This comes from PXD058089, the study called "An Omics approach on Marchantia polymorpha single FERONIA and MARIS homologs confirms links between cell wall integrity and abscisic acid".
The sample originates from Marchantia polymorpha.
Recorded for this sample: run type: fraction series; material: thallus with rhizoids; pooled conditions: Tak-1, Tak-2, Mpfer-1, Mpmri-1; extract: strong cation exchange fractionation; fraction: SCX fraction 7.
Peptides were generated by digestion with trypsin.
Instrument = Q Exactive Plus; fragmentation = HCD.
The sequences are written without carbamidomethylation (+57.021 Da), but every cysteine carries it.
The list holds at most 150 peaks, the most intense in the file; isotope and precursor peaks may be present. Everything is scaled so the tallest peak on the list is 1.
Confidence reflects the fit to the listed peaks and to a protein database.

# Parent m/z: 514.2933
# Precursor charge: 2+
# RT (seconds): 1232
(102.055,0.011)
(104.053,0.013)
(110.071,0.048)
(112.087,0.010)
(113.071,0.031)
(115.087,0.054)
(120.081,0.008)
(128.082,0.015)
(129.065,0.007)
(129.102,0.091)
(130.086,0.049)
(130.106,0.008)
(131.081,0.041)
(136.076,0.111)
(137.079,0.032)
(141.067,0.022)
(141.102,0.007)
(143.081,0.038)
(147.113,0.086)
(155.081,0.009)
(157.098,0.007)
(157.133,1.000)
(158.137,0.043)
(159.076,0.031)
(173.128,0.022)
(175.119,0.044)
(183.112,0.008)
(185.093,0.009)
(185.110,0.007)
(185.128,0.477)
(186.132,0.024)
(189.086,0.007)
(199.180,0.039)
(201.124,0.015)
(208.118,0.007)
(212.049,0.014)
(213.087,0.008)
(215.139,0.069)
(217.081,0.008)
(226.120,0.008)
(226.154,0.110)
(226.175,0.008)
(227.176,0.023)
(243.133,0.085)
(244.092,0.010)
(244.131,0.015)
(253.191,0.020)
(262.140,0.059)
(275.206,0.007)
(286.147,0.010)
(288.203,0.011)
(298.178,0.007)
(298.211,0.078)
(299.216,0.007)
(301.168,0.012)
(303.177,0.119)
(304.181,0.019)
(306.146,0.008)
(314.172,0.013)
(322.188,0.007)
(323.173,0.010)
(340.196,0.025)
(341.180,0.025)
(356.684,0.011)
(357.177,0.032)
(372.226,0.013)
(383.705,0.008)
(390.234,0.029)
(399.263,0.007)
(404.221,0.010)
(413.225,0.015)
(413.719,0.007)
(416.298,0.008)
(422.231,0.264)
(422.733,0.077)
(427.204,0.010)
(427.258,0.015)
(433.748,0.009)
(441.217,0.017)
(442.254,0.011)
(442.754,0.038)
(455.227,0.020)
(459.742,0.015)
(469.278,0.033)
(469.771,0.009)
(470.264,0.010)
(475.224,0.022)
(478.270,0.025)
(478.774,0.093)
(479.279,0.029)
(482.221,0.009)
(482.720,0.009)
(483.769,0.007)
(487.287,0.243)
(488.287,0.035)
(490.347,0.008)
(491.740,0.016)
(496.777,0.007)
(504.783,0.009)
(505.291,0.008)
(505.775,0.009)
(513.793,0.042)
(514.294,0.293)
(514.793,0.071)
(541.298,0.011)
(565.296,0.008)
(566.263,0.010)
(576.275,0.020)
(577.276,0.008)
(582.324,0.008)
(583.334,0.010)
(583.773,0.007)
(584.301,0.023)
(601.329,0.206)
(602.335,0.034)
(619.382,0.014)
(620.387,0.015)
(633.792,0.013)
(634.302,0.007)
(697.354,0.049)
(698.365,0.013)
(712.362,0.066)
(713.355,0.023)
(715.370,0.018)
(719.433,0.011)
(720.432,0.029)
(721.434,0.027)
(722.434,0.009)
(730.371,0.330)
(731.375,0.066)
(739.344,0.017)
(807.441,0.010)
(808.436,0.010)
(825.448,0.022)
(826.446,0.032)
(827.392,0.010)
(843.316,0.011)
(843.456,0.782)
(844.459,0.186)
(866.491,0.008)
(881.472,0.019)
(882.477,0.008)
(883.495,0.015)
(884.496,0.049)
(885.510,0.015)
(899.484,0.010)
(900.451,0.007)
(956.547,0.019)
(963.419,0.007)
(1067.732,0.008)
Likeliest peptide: AILENPKDK
ID confidence: 99%
Mods: none
Formula: C45H78N12O15
Precursor mass error: +1.1 ppm
Backbone bonds with an ion: 8 of 8
From protein: NADH-cytochrome b5 reductase (AXG93_3017s1070, A0A176WGT6)
Organism: Marchantia polymorpha
Observed mass: 1026.572 Da
Ions assigned: [(147.113, "y1"), (262.140, "y2"), (390.234, "y3"), (487.287, "y4"), (601.329, "y5"), (301.168, "y5²⁺"), (730.371, "y6"), (843.456, "y7"), (422.231, "y7²⁺"), (956.547, "y8"), (478.774, "y8²⁺"), (185.128, "b2"), (298.211, "b3"), (427.258, "b4"), (541.298, "b5"), (881.472, "b8"), (129.102, "y1-H2O"), (130.086, "y1-NH3"), (244.131, "y2-H2O"), (372.226, "y3-H2O"), (469.278, "y4-H2O"), (470.264, "y4-NH3"), (584.301, "y5-NH3"), (712.362, "y6-H2O"), (356.684, "y6-H2O²⁺"), (357.177, "y6-NH3²⁺"), (825.448, "y7-H2O"), (413.225, "y7-H2O²⁺"), (413.719, "y7-NH3²⁺"), (469.771, "y8-H2O²⁺"), (157.133, "a2"), (505.775, "precursor-NH3²⁺"), (514.294, "precursor²⁺"), (199.180, "IL-CO internal"), (215.139, "LE-CO internal"), (226.154, "PK internal"), (227.176, "IL internal"), (243.133, "LE internal"), (244.092, "EN internal"), (340.196, "NPK internal"), (341.180, "PKD internal"), (455.227, "NPKD internal"), (102.055, "imm E"), (130.106, "y1-H2O+i"), (158.137, "a2+i"), (186.132, "b2+i"), (299.216, "b3+i"), (422.733, "y7²⁺+i"), (479.279, "y8²⁺+i"), (488.287, "y4+i"), (514.793, "precursor²⁺+i"), (602.335, "y5+i"), (731.375, "y6+i"), (844.459, "y7+i"), (882.477, "b8+i")]